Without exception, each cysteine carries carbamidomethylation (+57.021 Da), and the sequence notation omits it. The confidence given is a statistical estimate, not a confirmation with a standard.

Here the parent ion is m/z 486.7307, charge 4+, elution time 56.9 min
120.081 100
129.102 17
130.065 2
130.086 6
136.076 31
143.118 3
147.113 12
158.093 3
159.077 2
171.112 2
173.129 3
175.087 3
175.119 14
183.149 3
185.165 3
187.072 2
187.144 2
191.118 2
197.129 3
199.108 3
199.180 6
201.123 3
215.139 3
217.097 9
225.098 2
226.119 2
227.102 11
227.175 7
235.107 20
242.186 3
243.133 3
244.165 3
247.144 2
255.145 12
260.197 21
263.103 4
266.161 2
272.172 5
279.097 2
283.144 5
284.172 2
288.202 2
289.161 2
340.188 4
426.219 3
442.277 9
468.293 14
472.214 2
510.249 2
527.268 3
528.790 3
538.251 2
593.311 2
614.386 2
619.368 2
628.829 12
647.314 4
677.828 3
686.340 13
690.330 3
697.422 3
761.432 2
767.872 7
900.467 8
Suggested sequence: FDFYDAERPIYTHNR [99%]
Elemental formula: C89H122N24O26 | Monoisotopic mass: 1942.8962 Da | Matched intensity: 53% | Protein: Glucose-1-phosphate adenylyltransferase (glgC, Q73L30) | Protein positions: 277-291 | Species: Treponema denticola | Observed mass: 1942.894 Da | Order taken from the database: F1-D2, P9-I10
Annotation:
120.081 immonium F
136.076 immonium Y
158.093 y1-17
159.077 int DA-28
175.119 y1
187.072 int DA
235.107 a2
263.103 b2
279.097 int YD
289.161 y2
426.219 y3
472.214 int DAER
527.268 y4
528.790 y8^2
593.311 y9^2
628.829 y10^2
677.828 y11-17^2
686.340 y11^2
690.330 y5
767.872 y12^2
900.467 y7

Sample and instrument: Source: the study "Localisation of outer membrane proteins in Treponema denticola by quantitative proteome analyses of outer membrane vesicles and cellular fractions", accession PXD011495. Sample species: Treponema denticola ATCC 35405. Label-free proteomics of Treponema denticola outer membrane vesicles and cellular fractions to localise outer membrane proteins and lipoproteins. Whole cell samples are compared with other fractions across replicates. Sample details: strain: ATCC 35405. Protein cleavage by trypsin. Instrument: Q Exactive.